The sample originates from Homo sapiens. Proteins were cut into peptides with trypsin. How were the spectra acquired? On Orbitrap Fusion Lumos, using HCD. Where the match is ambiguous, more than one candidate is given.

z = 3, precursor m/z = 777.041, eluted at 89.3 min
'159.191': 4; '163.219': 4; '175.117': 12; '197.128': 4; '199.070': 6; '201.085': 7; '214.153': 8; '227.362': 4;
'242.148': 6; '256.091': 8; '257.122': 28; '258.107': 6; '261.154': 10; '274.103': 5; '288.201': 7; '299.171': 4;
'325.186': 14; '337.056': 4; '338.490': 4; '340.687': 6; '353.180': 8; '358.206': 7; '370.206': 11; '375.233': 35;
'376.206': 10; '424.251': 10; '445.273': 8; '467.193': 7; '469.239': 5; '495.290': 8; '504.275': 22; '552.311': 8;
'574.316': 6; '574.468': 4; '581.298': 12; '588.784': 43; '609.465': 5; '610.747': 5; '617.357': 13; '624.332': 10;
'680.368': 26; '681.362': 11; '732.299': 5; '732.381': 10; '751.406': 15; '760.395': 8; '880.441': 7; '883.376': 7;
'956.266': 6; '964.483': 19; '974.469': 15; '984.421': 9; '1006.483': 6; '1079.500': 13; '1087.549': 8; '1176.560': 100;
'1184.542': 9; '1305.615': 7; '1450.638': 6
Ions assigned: 261.154 y3 +GGK | 445.273 y5 +AL | 574.316 y6 +E | 760.395 y7 +W | 964.483 y9 +GF | 1079.500 y10 +D | 1176.560 y11 +P | 588.784 y11++ | 257.122 b2 +[Carbamidomethyl]-AQ | 581.298 b5 +PVQ | 680.368 b6 +V | 751.406 b7 +A | 880.441 b8 +E | 1006.483 b10-H2O | 197.128 int. PV | 201.085 int. AE | 242.148 int. ALG | 256.091 int. EGS-H2O | 258.107 int. AEG | 274.103 int. EGS | 299.171 int. QVA | 325.186 int. QPV | 424.251 int. PVQV | 495.290 int. PVQVA | 624.332 int. PVQVAE | 732.299 int. PDGFWE
Proposed peptide: [Carbamidomethyl]-AQPVQVAEGSEPDGFWEALGGK - likely, 70%